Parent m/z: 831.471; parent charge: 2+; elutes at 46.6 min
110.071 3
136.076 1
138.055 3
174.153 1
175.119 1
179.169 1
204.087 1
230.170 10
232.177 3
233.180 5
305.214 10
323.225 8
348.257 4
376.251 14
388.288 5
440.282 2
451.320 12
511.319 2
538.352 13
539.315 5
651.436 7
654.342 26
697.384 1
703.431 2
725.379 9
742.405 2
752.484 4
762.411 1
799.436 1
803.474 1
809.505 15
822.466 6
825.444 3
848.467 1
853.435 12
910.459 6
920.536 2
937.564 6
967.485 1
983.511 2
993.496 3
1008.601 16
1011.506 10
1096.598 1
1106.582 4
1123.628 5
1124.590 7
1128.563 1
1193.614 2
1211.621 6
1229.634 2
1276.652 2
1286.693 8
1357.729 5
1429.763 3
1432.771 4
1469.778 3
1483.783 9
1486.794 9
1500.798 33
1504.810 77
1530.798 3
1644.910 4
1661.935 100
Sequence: [+304.2071]-AYDAQGTLSK[+304.2071]
How sure: very high
Modifications: a TMTpro tag on the N-terminus and a TMTpro tag on K10
Molecular formula: C61[13C]14H122N14[15N]4O23
Monoisotopic mass: 1660.9281 Da
Explained intensity: 61%
Taxon: Rattus norvegicus
Termini: one end was not made by the enzyme
Residues whose order the peaks leave open: none
Annotated peaks: 451.32 is y1, 538.35 is y2, 651.44 is y3, 752.48 is y4, 809.51 is y5, 937.56 is y6, 1008.60 is y7, 1123.63 is y8, 1286.69 is y9, 376.25 is b1, 539.32 is b2, 654.34 is b3, 725.38 is b4, 853.44 is b5, 910.46 is b6, 1011.51 is b7, 1124.59 is b8, 1211.62 is b9, 920.54 is y6-NH3, 993.50 is b7-H2O, 1106.58 is b8-H2O, 1193.61 is b9-H2O, 348.26 is a1, 511.32 is a2, 697.38 is a4, 825.44 is a5, 983.51 is a7, 1096.60 is a8, 822.47 is parent-H2O++, 1661.94 is parent, 136.08 is Imm-Y, 305.21 is cleaved tag

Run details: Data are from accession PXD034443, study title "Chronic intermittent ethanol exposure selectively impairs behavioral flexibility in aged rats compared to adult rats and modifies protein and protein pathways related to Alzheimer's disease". The sample was sourced from Rattus norvegicus. Sample conditions: material: hippocampus; time: aged (70 weeks old at start); tmt mix: ethanol gavage and water gavage rats; fraction: 3. Peptides were produced with trypsin as the protease. These spectra were measured on Q Exactive HF.